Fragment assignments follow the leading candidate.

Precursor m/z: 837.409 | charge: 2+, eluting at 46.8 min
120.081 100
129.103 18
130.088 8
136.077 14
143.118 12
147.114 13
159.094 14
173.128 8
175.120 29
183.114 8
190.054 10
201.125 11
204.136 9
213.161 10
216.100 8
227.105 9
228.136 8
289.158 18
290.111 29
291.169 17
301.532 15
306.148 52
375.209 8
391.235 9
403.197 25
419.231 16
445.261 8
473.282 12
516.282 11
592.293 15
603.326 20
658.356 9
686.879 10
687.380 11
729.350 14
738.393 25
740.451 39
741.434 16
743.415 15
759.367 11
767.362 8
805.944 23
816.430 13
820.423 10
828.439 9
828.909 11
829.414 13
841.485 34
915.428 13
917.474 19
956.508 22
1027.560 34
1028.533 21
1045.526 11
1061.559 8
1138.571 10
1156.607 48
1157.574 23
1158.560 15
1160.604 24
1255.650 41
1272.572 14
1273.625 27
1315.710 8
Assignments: 147.114 is y1, 204.136 is y2, 291.169 is y3, 592.293 is y6, 729.350 is y7, 915.428 is y8, 1272.572 is y11, 289.158 is b2, 516.282 is b4, 759.367 is b6, 129.103 is y1-H2O, 130.088 is y1-NH3, 120.081 is Imm-F, 159.094 is Imm-W
Leading candidate: [+27.9949]-IFINNEWHDSVSGK
How sure: 90%
Mods: formylation on the N-terminus | Chemical formula: C75H108N20O24 | Calculated mass: 1672.7845 Da | Share of listed intensity explained: 24% | Backbone bonds with an ion: 9 of 13 | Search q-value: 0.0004 | From protein: Aldehyde dehydrogenase 1A1 (ALDH1A1, P00352) | Position in protein: 23-36 | Organism: Homo sapiens | Order not shown by the fragments: I1-F2, N5-E6, D9-V11

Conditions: Organism(s): Homo sapiens. Recorded for this sample: material: kidney biopsy, formalin-fixed paraffin-embedded; clinical group: focal segmental glomerulosclerosis (children). Peptides were generated by digestion with trypsin. Mass spectrometer: Q Exactive HF. Fragmentation method: HCD.